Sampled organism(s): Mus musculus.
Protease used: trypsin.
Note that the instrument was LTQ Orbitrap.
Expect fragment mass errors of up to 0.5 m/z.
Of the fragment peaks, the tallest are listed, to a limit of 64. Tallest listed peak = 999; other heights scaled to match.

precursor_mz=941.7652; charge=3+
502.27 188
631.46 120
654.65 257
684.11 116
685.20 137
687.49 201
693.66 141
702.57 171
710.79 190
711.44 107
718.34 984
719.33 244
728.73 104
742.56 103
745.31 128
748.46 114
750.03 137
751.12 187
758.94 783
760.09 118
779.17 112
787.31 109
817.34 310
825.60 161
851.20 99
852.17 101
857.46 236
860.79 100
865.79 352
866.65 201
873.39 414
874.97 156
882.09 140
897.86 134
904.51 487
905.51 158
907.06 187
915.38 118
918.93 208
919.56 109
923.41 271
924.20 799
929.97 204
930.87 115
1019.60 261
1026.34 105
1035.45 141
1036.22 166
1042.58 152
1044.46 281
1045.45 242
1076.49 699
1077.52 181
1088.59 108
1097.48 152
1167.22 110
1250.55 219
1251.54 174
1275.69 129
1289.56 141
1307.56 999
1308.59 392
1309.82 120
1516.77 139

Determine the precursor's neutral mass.
It comes to 2822.274 Da, via (m/z − 1.00728) × 3.

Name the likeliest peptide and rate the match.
{"SYVTHVADSTNNNLGC(pam)GDSVSEEVVR": "90%"}

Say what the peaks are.
502.27 = y4, 631.46 = y5, 718.34 = y6, 817.34 = y7, 904.51 = y8, 1019.60 = y9, 1076.49 = y10, 1250.55 = y11, 1307.56 = y12, 710.79 = y13^2, 882.09 = y16^2, 873.39 = b8, 1289.56 = b12, 1516.77 = b14, 758.94 = b14^2, 787.31 = b15^2, 1097.48 = b21^2, 1275.69 = b24^2, 750.03 = b14-18^2, 1044.46 = b20-18^2 or b10-17, 719.33 = y6 isotope, 905.51 = y8 isotope, 1077.52 = y10 isotope, 1251.54 = y11 isotope, 1308.59 = y12 isotope

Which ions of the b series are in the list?
b8, b12, b14, b15, b21 and b24.